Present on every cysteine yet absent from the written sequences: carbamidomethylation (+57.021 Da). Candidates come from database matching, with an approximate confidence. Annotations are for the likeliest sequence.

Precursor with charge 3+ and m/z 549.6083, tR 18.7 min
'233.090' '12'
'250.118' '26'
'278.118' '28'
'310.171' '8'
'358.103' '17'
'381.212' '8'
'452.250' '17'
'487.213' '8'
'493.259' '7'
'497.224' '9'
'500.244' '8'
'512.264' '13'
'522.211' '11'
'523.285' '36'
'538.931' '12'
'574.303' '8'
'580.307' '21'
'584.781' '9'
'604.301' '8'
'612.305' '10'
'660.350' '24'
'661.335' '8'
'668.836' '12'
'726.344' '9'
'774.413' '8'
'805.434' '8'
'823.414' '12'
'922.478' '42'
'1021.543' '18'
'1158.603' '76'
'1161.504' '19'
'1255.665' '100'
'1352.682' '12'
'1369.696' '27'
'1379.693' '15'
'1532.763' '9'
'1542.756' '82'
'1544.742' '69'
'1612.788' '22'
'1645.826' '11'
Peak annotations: y2 +YK at 310.171; y3 +A at 381.212; y4 +A at 452.250; y5 +A at 523.285; y6 +H at 660.350; y7 +Y at 823.414; y8 +V at 922.478; y9 +V at 1021.543; y10 +H at 1158.603; y11 +P at 1255.665; y12 +N at 1369.696; y13 +Y at 1532.763; b2 +NY at 278.118; y12-NH3 at 1352.682; a2 at 250.118
Top candidate: NYNPHVVYHAAAYK
Conf.: 99%
Modified residues: none; Chemical formula: C77H107N21O20; Precursor mass error: +1.8 ppm; Matched intensity: 52%; Backbone bonds with an ion: 12 of 13; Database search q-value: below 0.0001; Organism: Flavobacterium johnsoniae; Stretches of unproven order: Y13-K14

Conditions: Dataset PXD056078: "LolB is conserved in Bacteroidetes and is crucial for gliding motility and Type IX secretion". This sample is of Flavobacterium johnsoniae origin. The protease here was trypsin. Which instrument? timsTOF Pro.